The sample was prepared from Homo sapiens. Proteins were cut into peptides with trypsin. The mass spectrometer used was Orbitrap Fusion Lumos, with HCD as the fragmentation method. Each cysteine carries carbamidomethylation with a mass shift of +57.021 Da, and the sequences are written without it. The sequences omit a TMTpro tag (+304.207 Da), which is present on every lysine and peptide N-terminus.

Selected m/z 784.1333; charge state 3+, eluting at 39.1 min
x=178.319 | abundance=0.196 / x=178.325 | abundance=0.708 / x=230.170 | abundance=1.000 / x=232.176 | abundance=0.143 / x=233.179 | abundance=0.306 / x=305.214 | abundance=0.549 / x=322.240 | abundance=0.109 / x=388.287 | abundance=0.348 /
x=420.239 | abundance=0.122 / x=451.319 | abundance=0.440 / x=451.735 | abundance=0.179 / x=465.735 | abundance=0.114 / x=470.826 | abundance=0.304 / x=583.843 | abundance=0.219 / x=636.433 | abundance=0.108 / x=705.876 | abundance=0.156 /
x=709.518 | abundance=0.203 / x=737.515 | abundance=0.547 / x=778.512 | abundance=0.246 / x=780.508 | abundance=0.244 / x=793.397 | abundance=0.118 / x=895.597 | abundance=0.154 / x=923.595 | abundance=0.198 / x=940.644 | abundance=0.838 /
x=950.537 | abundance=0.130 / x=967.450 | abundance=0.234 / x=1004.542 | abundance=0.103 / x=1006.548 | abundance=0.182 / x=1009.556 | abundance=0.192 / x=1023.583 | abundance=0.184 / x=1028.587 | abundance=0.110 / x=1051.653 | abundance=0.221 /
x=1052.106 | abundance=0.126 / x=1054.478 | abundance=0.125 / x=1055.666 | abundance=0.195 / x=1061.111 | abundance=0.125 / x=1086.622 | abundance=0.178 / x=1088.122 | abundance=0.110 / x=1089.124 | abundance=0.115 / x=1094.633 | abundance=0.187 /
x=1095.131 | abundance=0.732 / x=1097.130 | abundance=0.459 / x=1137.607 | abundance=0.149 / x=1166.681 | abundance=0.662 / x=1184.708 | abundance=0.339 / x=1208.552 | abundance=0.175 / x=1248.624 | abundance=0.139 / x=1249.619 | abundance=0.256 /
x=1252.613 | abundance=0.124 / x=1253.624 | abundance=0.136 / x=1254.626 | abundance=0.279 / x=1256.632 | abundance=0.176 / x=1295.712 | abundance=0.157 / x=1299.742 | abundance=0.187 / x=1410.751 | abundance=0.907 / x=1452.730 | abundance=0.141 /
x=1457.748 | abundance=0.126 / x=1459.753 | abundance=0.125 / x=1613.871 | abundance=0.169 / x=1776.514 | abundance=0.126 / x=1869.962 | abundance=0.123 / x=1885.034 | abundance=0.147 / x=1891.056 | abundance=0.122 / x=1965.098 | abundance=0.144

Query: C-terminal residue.
Lysine, symbol K.

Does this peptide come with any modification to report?
The answer is no.

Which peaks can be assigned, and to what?
* 451.32 = y1+ +K
* 940.64 = y3+ +GK
* 470.83 = y3++
* 1055.67 = y4+ +D
* 1184.71 = y5+ +E
* 1299.74 = y6+ +D
* 1613.87 = y8+ +WQ
* 737.52 = b1+ +K
* 923.60 = b2+ +W
* 1051.65 = b3+ +Q
* 1166.68 = b4+ +D
* 583.84 = b4++
* 1295.71 = b5+ +E
* 1410.75 = b6+ +D
* 705.88 = b6++
* 950.54 = b8++ +GK
* 709.52 = a1+
* 895.60 = a2+
* 305.21 = cleaved tag

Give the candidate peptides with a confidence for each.
KWQDEDGKK
How sure: very high, 99%

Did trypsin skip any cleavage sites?
The missed-cleavage count is 2, with no cut after K1 and K8.

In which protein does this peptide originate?
Large ribosomal subunit protein uL3 (RPL3, P39023), residues 136 to 144.

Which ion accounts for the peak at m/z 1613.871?
The ion y8+ accounts for m/z 1613.871: the last 8 residues (WQDEDGKK), charge 1+.